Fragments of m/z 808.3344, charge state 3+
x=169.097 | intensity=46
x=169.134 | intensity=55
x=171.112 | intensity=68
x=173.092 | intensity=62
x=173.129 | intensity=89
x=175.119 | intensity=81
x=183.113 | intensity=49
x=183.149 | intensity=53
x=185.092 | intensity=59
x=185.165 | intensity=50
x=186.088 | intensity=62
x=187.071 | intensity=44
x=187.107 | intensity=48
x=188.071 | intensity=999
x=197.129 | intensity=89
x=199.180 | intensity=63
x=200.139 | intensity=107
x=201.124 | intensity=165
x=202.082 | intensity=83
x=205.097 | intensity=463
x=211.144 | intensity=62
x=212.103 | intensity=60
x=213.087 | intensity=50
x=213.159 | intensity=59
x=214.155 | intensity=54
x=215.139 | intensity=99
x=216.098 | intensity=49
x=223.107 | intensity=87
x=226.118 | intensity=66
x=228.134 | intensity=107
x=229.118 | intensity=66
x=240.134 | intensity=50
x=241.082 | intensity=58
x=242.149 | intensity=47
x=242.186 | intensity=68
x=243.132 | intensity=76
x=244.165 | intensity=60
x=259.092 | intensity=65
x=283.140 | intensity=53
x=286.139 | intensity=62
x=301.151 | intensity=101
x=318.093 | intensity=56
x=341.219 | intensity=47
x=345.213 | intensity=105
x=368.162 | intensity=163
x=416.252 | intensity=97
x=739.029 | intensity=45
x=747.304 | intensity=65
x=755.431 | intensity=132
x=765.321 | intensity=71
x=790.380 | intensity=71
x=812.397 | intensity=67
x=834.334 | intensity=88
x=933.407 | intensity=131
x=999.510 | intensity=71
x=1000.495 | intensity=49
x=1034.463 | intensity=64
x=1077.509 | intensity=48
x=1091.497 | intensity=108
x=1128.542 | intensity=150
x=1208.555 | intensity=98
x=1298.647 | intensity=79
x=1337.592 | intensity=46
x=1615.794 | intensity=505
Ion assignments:
205.097: y1 +W
368.162: y2 +Y
765.321: b8
1208.555: b13
1337.592: b14 +E
747.304: b8-H2O
834.334: b9-H2O
933.407: b10-H2O
1034.463: b11-H2O
Ranked matches: {"YGSGSGQQSVTGVEESDDANSYW": "uncertain"}
Neutral mass: 2421.981 Da

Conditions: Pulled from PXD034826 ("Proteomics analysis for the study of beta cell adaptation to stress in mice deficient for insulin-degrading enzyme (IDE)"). Sample from Mus musculus. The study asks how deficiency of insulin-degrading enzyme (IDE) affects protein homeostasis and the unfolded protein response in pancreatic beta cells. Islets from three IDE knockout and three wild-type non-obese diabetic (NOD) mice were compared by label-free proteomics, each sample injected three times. Recorded for this sample: strain: NOD; material: pancreatic islets. Proteins were digested with trypsin. Acquisition instrument: timsTOF. Fragments with a clear isotope pattern were recalculated as singly charged ions.